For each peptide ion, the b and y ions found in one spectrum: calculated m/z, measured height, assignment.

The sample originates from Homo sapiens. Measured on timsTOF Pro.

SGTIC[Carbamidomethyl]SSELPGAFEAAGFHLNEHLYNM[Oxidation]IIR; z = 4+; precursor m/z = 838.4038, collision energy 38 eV
1431.741 ... 60 y11; 1373.176 ... 60 y24++; 1318.657 ... 92 y10; 1208.597 ... 42 y21++; 1160.525 ... 12 b12;
1160.071 ... 44 y20++; 1131.560 ... 25 y19++; 1096.041 ... 28 y18++; 1075.572 ... 48 y8; 1022.507 ... 26 y17++;
957.986 ... 59 y16++; 938.513 ... 41 y7; 935.414 ... 50 b9; 922.467 ... 57 y15++; 886.949 ... 31 y14++;
858.438 ... 12 y13++; 825.429 ... 42 y6; 822.330 ... 47 b8; 784.904 ... 56 y12++; 716.374 ... 91 y11++;
693.287 ... 12 b7; 662.365 ... 56 y5; 659.832 ... 34 y10++; 606.255 ... 55 b6; 538.289 ... 83 y8++;
519.223 ... 49 b5; 359.193 ... 26 b4; 246.108 ... 100 b3

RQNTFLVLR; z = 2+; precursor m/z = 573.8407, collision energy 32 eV
990.573 ... 9 y8; 972.562 ... 21 b8; 862.515 ... 10 y7; 859.478 ... 26 b7; 760.410 ... 27 b6;
748.472 ... 16 y6; 647.424 ... 19 y5; 647.326 ... 100 b5; 500.355 ... 28 y4; 500.258 ... 13 b4;
399.210 ... 8 b3; 387.271 ... 8 y3; 288.203 ... 15 y2

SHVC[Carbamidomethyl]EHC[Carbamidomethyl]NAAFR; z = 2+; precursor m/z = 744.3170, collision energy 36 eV
1263.536 ... 76 y10; 1164.467 ... 59 y9; 1095.409 ... 17 b9; 875.394 ... 68 y7; 613.240 ... 76 b5;
484.197 ... 39 b4; 324.167 ... 100 b3; 225.098 ... 69 b2